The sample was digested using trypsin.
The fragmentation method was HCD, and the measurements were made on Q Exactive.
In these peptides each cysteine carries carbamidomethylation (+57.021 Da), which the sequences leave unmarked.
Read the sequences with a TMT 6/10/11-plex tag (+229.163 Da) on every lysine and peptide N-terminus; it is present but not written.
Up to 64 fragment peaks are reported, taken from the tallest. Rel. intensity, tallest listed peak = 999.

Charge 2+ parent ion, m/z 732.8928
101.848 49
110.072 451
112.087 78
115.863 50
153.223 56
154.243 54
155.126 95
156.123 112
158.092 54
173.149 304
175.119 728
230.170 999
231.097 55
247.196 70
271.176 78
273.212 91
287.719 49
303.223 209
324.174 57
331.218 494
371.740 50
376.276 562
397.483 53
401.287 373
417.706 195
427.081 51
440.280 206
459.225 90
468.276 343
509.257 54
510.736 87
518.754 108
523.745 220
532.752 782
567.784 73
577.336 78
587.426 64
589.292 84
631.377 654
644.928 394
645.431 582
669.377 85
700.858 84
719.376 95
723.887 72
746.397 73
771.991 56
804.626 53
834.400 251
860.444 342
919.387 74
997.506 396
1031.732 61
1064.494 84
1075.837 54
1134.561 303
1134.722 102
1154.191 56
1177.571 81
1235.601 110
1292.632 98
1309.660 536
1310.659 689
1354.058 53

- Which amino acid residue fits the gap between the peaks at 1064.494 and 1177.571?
  gap=113.077; residue=leucine or isoleucine (L/I); residue mass=113.084

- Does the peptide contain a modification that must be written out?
  No, none.

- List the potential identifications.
  THHNDTELIR (0.99)

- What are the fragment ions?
  110.072 = imm(H), 112.087 = imm(R-NH3), 158.092 = y1-NH3, 175.119 = y1, 230.170 = cleaved tag, 231.097 = internal TE, 271.176 = y2-NH3, 303.223 = a1, 331.218 = b1, 401.287 = y3, 417.706 = b5^2, 440.280 = a2, 459.225 = b6-H2O^2, 468.276 = b2, 523.745 = b7-H2O^2, 532.752 = b7^2, 567.784 = y9^2, 577.336 = a3, 589.292 = b8^2, 631.377 = y5, 719.376 = b4, 723.887 = precursor-H2O^2, 746.397 = y6, 834.400 = b5, 860.444 = y7, 997.506 = y8, 1064.494 = b7, 1134.561 = y9, 1177.571 = b8

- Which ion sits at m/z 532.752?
  m/z 532.752 is identified as b7^2, representing the first 7 residues (THHNDTE), charge 2+.

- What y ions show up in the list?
  y1, y3, y5, y6, y7, y8 and y9.

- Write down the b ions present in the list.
  b1, b2, b4, b5, b7 and b8.

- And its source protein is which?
  GMP synthase [glutamine-hydrolyzing] (Gmps, Q4V7C6), residues 390 to 399.